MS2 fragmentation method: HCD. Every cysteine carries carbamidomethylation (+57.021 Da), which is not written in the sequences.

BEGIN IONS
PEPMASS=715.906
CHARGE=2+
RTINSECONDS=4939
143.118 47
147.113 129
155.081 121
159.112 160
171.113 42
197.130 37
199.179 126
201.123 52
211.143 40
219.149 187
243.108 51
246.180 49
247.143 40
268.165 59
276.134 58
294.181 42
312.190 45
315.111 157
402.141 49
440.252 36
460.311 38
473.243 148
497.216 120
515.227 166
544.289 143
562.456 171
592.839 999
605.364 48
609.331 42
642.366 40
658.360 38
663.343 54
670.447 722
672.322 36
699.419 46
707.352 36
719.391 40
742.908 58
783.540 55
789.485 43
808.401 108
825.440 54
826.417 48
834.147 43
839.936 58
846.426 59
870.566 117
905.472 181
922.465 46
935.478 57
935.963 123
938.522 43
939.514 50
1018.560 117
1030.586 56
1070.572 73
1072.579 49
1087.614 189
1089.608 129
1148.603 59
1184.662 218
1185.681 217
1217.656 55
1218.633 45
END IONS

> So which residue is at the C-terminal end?
Lysine, written K.

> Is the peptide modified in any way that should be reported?
Modifications to report: none.

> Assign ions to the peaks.
* 147.11 = y1 +K
* 246.18 = y2 +V
* 460.31 = y4 +TI
* 670.45 = y6 +PL
* 783.54 = y7 +I
* 870.57 = y8 +S
* 1030.59 = y9 +C
* 1087.61 = y10 +G
* 1184.66 = y11 +P
* 592.84 = y11++
* 642.37 = y12++ +V
* 247.14 = b2 +FV
* 1070.57 = y10-NH3
* 219.15 = a2
* 155.08 = PG internal
* 197.13 = VP internal
* 201.12 = SI internal
* 211.14 = IP internal
* 294.18 = PLT-H2O internal
* 312.19 = PLT internal
* 315.11 = PGC internal
* 402.14 = PGCS internal
* 515.23 = PGCSI internal

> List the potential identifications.
FVPGCSIPLTIVK
Estimated confidence: high

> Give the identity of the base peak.
The peak at m/z 592.839 is assigned to y11++, which represents the last 11 residues (PGCSIPLTIVK), charge 2+.

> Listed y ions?
y1, y2, y4, y6, y7, y8, y9, y10, y11 and y12.

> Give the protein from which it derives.
Arginine--tRNA ligase, cytoplasmic (RARS1, P54136), residues 365 to 377.

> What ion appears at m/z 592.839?
m/z 592.839: y11++, the last 11 residues (PGCSIPLTIVK), charge 2+.